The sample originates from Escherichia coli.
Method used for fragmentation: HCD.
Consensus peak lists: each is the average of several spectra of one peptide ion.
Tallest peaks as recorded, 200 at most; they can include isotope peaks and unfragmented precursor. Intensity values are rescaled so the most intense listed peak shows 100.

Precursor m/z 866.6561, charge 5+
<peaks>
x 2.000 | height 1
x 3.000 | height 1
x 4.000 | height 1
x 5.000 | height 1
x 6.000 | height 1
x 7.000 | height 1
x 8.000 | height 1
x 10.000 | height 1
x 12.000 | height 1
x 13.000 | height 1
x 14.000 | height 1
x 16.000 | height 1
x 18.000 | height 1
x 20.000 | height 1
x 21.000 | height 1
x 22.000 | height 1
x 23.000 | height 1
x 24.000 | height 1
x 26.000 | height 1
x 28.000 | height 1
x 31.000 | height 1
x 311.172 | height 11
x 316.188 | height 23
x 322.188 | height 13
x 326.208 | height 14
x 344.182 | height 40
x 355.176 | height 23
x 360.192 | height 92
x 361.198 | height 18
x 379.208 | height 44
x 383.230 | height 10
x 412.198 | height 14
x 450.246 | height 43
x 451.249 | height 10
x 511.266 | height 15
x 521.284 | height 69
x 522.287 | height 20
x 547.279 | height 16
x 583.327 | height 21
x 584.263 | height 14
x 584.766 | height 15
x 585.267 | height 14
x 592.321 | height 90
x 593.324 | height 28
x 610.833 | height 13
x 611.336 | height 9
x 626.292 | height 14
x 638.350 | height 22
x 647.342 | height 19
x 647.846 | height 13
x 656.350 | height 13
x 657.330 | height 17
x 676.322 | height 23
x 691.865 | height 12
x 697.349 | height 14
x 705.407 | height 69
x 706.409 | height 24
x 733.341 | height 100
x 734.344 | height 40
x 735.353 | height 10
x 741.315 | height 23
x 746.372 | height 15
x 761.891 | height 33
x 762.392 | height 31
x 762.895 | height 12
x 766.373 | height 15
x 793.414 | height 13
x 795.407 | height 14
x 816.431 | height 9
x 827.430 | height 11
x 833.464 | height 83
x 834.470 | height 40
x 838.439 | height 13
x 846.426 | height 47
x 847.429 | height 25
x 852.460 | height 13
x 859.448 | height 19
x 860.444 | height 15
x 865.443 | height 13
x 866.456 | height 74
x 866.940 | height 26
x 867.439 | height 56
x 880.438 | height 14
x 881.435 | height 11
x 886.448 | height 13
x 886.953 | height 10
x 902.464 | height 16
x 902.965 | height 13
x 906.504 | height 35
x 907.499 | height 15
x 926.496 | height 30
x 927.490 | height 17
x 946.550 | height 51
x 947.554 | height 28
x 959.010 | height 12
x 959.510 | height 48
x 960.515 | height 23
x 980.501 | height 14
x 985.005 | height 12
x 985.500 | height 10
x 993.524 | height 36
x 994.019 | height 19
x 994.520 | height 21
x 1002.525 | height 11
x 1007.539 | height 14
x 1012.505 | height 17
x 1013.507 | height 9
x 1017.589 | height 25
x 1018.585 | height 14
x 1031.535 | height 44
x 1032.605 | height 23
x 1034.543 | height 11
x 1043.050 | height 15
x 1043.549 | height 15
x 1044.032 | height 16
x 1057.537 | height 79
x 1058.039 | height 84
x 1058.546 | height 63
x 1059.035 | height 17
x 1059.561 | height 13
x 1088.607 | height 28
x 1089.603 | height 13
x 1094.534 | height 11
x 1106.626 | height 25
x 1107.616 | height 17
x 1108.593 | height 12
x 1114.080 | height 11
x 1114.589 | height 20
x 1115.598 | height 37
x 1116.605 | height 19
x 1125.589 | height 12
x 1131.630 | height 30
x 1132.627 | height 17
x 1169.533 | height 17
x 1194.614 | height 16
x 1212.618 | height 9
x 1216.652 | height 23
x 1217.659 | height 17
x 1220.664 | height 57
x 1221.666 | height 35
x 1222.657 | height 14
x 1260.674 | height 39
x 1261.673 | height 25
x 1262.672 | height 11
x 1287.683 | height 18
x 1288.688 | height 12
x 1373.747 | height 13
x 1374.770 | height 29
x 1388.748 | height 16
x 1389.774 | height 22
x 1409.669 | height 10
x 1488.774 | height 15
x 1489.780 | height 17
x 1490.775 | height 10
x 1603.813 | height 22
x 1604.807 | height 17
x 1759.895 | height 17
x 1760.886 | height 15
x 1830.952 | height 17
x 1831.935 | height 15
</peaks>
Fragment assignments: 322.188 [y(2)], 379.208 [y(3)], 450.246 [y(4)], 521.284 [y(5)], 592.321 [y(6)], 705.407 [y(7)], 833.464 [y(8)], 946.550 [y(9)], 1017.589 [y(10)], 1131.630 [y(11)], 1260.674 [y(12)], 1373.747 [y(13)], 1488.774 [y(14)], 1603.813 [y(15)], 1759.895 [y(17)], 1830.952 [y(18)], 1057.537 [y(20)^2+], 1114.080 [y(21)^2+], 316.188 [b(3)], 793.414 [b(8)], 906.504 [b(9)], 993.524 [b(10)], 1106.626 [b(11)], 1220.664 [b(12)], 610.833 [b(12)^2+], 1388.748 [b(14)], 1489.780 [b(15)], 838.439 [b(17)^2+], 902.464 [b(18)^2+], 959.010 [b(19)^2+], 1002.525 [b(20)^2+], 1108.593 [b(22)^2+], 361.198 [y(3)-18], 816.431 [y(8)-17], 1114.589 [y(11)-17], 1088.607 [b(11)-18], 1043.050 [b(21)-18^2+], 355.176 [int(PWA)], 383.230 [int(ITPA)], 412.198 [int(PWAG)], 511.266 [int(PWAGV)], 584.263 [int(PATGEQ)], 626.292 [int(PWAGVD)], 451.249 [y(4) isotope], 522.287 [y(5) isotope], 593.324 [y(6) isotope], 611.336 [b(12)^2+ isotope], 706.409 [y(7) isotope], 834.470 [y(8) isotope], 902.965 [b(18)^2+ isotope], 907.499 [b(9) isotope], 947.554 [y(9) isotope], 994.520 [b(10) isotope], 1018.585 [y(10) isotope], 1043.549 [b(21)-18^2+ isotope], 1058.039 [y(20)^2+ isotope], 1058.546 [y(20)^2+ 2nd isotope], 1059.035 [y(20)^2+ 3rd isotope], 1089.603 [b(11)-18 isotope], 1107.616 [b(11) isotope], 1132.627 [y(11) isotope], 1221.666 [b(12) isotope], 1222.657 [b(12) 2nd isotope], 1261.673 [y(12) isotope], 1262.672 [y(12) 2nd isotope], 1389.774 [b(14) isotope], 1490.775 [b(15) isotope], 1604.807 [y(15) isotope], 1760.886 [y(17) isotope], 1831.935 [y(18) isotope]
Best hit: TITPATHAISINPATGEQLSVLPWAGVDDIENALQLAAAGFR - 0.99
Theoretical neutral mass: 4328.2441 Da
Bond coverage: 30 of 41